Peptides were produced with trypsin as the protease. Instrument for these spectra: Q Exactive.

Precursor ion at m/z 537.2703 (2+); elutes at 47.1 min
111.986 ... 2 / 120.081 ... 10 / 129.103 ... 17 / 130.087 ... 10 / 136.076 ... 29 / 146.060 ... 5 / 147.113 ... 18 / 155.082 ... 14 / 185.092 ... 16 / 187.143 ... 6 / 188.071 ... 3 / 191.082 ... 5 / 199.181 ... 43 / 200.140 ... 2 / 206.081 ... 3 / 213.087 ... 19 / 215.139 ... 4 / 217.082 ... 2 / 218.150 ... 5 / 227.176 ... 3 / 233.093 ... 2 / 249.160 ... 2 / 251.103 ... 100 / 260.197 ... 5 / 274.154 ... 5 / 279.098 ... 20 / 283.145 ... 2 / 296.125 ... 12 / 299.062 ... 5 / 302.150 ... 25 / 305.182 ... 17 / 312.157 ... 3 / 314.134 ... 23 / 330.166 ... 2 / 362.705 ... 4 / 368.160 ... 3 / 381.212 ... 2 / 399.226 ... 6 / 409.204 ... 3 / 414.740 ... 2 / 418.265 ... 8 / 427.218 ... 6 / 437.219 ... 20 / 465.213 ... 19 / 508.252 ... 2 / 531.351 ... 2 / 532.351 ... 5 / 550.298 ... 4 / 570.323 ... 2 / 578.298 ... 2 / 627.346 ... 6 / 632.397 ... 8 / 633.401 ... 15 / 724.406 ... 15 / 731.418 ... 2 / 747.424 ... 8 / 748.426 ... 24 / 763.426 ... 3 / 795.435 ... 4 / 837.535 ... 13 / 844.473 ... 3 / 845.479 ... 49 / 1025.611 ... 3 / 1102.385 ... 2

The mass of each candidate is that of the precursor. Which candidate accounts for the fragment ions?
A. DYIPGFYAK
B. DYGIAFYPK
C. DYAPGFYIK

Pick C, DYAPGFYIK. Ion matches (b and y): 5 for A, 3 for B and 8 for C.

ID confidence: confident, 99%
Peaks accounted for: imm. F at 120.081 | y1-H2O at 129.103 | y1-NH3 at 130.087 | imm. Y at 136.076 | y1 at 147.113 | a2 at 251.103 | y2 at 260.197 | b2 at 279.098 | PGF internal at 302.150 | y6^2 at 362.705 | GFY internal at 368.160 | PGFY internal at 465.213 | y4 at 570.323 | PGFYI internal at 578.298 | y5 at 627.346 | y6 at 724.406 | y7 at 795.435